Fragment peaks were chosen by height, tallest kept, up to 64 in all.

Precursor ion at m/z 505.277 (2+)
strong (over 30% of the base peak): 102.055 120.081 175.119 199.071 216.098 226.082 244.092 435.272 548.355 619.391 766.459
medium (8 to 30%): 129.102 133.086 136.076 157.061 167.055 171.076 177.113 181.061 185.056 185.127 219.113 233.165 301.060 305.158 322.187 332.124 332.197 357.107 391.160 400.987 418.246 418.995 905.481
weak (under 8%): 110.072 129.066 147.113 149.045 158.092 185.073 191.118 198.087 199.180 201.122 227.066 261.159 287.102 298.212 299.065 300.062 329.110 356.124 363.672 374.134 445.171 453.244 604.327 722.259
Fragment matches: 175.119: y1; 322.187: y2; 435.272: y3; 548.355: y4; 619.391: y5; 766.459: y6; 244.092: b2; 391.160: b3; 158.092: y1-NH3; 305.158: y2-NH3; 418.246: y3-NH3; 226.082: b2-H2O; 227.066: b2-NH3; 374.134: b3-NH3; 445.171: b4-NH3; 216.098: a2; 185.127: internal AL; 191.118: internal FA-CO; 219.113: internal FA; 233.165: internal LF-CO; 261.159: internal LF; 298.212: internal ALL; 332.197: internal FAL; 102.055: imm. E; 120.081: imm. F
Candidate: NEFALLFR 0.99
Modified residues: none
Matched intensity: 69%
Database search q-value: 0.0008
Protein: Vesicular-fusion protein SEC18 (H312_01155, A0A059F2H8)
Location: 196-203
Order not shown by the fragments: N1-E2

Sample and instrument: The sample is from Anncaliia algerae. The study sought new polar tube proteins of the microsporidian Anncaliia algerae. Polar tubes were purified from germinated spores, and their proteins were extracted in three ways (total extract, SDS extract, and sequential SDS then DTT extract) and identified by LC-MS/MS. Spores germinated 2 h at 20 °C; polar tubes sonicated and purified by centrifugation; proteins extracted (total SDS/DTT, SDS, or sequential SDS then DTT), trypsin digested; nano-LC C18, Q Exactive HF-X, data-dependent acquisition, Mascot search. Sample details: material: purified polar tubes from germinated spores; extract: total extract: 2.5% SDS with 100 mM DTT. The peptides result from digestion with trypsin. For these spectra the fragmentation method was HCD.